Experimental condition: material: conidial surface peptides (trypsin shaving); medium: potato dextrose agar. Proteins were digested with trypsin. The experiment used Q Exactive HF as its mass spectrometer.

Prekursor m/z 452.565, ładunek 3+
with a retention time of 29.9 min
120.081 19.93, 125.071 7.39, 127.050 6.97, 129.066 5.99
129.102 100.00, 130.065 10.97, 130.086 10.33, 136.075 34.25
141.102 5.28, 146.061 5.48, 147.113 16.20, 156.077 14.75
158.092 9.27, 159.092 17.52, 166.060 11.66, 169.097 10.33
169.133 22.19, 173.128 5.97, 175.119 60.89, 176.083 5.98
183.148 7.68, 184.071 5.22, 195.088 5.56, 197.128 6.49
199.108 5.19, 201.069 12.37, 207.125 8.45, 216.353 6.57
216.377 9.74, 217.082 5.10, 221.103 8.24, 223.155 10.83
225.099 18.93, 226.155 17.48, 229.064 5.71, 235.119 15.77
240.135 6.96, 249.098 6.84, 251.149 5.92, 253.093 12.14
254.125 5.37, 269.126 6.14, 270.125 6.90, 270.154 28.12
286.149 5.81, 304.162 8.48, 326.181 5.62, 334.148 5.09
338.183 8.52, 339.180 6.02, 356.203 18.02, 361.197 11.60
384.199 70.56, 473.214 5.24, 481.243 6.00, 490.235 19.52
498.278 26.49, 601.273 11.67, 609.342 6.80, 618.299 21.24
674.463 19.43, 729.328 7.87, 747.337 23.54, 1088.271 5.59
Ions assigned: y1 (175.119); y2 (304.162); y3 (490.235); y4 (618.299); y5 (747.337); b2 (270.154); b3 (384.199); b4 (481.243); b5 (609.342); y1-NH3 (158.092); y2-H2O (286.149); y3-NH3 (473.214); y4-NH3 (601.273); y5-H2O (729.328); a3 (356.203); W immonium (159.092)
Shortlist: {"(ac)-ARNPKEQWER": 0.99}
Share of listed intensity explained: 36% | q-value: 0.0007 | Order not fixed by the main ion series: A1-R2